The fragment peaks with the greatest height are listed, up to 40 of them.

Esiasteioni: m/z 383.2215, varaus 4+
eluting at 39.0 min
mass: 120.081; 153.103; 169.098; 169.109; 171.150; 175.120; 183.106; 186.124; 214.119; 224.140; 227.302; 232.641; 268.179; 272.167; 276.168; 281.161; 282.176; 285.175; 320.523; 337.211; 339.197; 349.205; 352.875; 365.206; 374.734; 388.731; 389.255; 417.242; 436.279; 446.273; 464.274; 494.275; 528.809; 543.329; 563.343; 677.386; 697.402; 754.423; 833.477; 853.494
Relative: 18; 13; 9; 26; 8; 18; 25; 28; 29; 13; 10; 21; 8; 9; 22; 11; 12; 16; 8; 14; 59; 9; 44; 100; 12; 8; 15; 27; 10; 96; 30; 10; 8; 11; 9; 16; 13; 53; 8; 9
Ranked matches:
* RAHVVNVGAT(-h2o)PGLTR, probability 90%
PTMs: dehydration on T10; Precursor error: -1.1 ppm; Explained intensity: 76%; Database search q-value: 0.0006; Measured neutral mass: 1528.857 Da
Peak assignments:
y1+ 175.120
b3++ 183.106
y3-H2O++ 186.124
int(VN) 214.119
b4++ 232.641
y5++ 272.167
y2+ 276.168
b5++ 282.176
a3+ 337.211
b6++ 339.197
y7++ 349.205
b3+ 365.206
b7++ 388.731
y3+ 389.255
b8++ 417.242
a4+ 436.279
y4+ 446.273
b4+ 464.274
b10++ 494.275
y5+ 543.329
b5+ 563.343
b6+ 677.386
y7+ 697.402
y8+ 754.423
b8+ 833.477
y9+ 853.494

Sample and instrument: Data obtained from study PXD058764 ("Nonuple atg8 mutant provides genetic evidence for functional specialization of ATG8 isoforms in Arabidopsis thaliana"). The specimen is from Arabidopsis thaliana. Conditions of this sample: strain: Col-0; material: seedlings, 7-day-old; extract: streptavidin pull-down of biotinylated proteins, on-bead trypsin digest. For digestion, trypsin was used. Setup: Orbitrap Exploris 480, HCD.